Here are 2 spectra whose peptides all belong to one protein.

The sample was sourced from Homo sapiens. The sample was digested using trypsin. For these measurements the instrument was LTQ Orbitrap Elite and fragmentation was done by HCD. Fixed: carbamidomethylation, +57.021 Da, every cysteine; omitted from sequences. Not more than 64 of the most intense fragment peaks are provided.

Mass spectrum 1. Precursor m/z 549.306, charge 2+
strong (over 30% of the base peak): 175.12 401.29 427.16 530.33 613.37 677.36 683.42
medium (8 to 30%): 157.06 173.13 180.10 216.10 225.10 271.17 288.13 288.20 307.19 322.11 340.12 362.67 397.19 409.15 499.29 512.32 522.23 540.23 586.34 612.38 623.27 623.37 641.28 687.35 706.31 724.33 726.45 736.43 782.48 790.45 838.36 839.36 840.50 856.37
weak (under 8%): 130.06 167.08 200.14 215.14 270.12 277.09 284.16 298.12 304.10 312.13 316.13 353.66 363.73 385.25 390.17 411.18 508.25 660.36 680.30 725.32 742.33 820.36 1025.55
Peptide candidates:
#1 EWVALNPLR (prob. 0.90)
Fragment annotation: 175.12 [y1] | 288.20 [y2] | 385.25 [y3] | 499.29 [y4] | 612.38 [y5] | 683.42 [y6] | 782.48 [y7] | 316.13 [b2] | 271.17 [y2-NH3] | 298.12 [b2-H2O] | 397.19 [b3-H2O] | 288.13 [a2]

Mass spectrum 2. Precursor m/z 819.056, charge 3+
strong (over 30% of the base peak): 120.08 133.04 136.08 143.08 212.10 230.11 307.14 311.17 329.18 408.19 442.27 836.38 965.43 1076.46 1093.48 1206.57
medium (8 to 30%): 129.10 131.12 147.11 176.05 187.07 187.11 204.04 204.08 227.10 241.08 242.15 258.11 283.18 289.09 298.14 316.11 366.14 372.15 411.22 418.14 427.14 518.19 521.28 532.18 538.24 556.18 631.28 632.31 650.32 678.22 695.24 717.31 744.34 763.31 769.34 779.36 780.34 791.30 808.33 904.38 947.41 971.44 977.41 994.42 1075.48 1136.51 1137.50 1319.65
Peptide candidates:
#1 (carb)-VSVLCQENYLIQEGEEITCK (prob. 0.90)
Fragment annotation: 147.11 [y1] | 307.14 [y2] | 408.19 [y3] | 521.28 [y4] | 650.32 [y5] | 779.36 [y6] | 836.38 [y7] | 965.43 [y8] | 1093.48 [y9] | 1206.57 [y10] | 1319.65 [y11] | 143.08 [b1] | 230.11 [b2] | 329.18 [b3] | 442.27 [b4] | 1136.51 [b9] | 129.10 [y1-H2O] | 632.31 [y5-H2O] | 947.41 [y8-H2O] | 1075.48 [y9-H2O] | 1076.46 [y9-NH3] | 538.24 [y9-H2O(2+)] | 212.10 [b2-H2O] | 311.17 [b3-H2O] | 187.07 [int(EG)] | 187.11 [int(SV)] | 242.15 [int(IQ)] | 258.11 [int(QE)] | 289.09 [int(CQ)] | 316.11 [int(EGE)] | 372.15 [int(QEN)] | 418.14 [int(CQE)] | 532.18 [int(CQEN)] | 133.04 [imm(C(cam))] | 136.08 [imm(Y)]

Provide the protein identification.
Complement factor H (CFH, P08603).

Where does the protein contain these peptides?
EWVALNPLR (70-78), VSVLCQENYLIQEGEEITCK (835-854).

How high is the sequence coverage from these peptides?
29 of 1231 amino acid residues (2%).